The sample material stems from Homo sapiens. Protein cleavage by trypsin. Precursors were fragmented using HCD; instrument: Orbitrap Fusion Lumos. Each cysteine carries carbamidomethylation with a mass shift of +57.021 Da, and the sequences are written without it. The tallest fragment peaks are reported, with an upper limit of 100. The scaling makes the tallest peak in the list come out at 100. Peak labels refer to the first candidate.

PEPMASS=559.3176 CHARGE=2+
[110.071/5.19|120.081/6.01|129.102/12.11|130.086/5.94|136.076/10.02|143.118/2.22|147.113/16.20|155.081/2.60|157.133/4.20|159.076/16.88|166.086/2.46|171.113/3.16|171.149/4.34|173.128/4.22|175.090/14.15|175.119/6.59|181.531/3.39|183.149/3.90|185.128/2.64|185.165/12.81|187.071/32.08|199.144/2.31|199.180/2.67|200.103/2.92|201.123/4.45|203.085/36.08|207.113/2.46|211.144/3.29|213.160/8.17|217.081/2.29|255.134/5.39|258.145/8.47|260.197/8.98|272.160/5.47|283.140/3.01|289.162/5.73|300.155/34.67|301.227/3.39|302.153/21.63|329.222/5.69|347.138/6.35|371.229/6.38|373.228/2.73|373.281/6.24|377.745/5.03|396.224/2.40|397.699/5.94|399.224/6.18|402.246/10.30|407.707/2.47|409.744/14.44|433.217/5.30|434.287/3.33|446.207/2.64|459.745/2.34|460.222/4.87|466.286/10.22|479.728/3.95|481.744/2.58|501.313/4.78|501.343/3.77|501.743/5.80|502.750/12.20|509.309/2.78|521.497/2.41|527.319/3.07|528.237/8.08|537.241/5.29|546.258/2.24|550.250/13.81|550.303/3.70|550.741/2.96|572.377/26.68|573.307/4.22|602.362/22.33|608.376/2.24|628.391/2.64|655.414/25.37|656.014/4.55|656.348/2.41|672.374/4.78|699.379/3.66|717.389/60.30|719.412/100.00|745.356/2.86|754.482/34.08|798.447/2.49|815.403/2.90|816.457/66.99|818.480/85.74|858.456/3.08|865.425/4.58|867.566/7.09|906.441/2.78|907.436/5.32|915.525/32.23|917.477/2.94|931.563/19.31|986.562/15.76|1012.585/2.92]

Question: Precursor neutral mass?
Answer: Mass (neutral) 1116.621 Da, computed as (m/z − 1.00728) × 2.

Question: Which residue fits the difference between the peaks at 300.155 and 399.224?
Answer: The residue matching the gap of 99.069 is valine (V), residue mass 99.068.

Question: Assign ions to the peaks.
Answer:
129.10: y1-H2O
130.09: y1-NH3
147.11: y1
159.08: a2
187.07: b2
260.20: y2
272.16: a3
300.16: b3
347.14: int(M(ox)AQ)
371.23: a4
373.28: y3
377.75: y7-CH4SO++
399.22: b4
409.74: y7++
434.29: y8-CH4SO++
446.21: int(VM(ox)AQ)
460.22: int(M(ox)AQI)
466.29: y8++
501.34: y4
527.32: parent-CH4SO++
546.26: b5
572.38: y5
655.41: y6-CH4SO
719.41: y6
745.36: b7
754.48: y7-CH4SO
818.48: y7
867.57: y8-CH4SO
931.56: y8

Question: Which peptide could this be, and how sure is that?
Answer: DALVM(ox)AQILK
Estimated confidence: almost certain, 99%
Other candidates: n/a